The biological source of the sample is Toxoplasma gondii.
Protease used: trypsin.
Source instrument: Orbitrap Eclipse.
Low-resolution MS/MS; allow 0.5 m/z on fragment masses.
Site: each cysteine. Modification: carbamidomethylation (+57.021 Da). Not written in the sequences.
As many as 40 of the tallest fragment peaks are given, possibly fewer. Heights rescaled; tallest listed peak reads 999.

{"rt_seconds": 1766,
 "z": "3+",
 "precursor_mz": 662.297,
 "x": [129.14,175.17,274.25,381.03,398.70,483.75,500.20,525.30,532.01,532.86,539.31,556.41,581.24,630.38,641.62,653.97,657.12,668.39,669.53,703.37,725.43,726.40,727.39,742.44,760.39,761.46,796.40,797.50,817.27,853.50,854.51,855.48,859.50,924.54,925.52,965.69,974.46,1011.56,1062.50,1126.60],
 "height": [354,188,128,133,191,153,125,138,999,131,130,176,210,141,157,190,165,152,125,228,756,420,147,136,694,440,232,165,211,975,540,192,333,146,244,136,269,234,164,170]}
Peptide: SREADGSGVDSAGAGSCFVR [near certain]
Intensity explained: 61%; Bonds covered: 12 of 19; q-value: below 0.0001
Fragment assignments:
* 175.17 = y1
* 274.25 = y2
* 581.24 = y4
* 668.39 = y5
* 725.43 = y6
* 796.40 = y7
* 398.70 = y7 2+
* 853.50 = y8
* 924.54 = y9
* 1011.56 = y10
* 1126.60 = y11
* 703.37 = b7
* 760.39 = b8
* 381.03 = b8 2+
* 859.50 = b9
* 974.46 = b10
* 742.44 = b8-H2O
* 726.40 = y6 iso1
* 761.46 = b8 iso1
* 854.51 = y8 iso1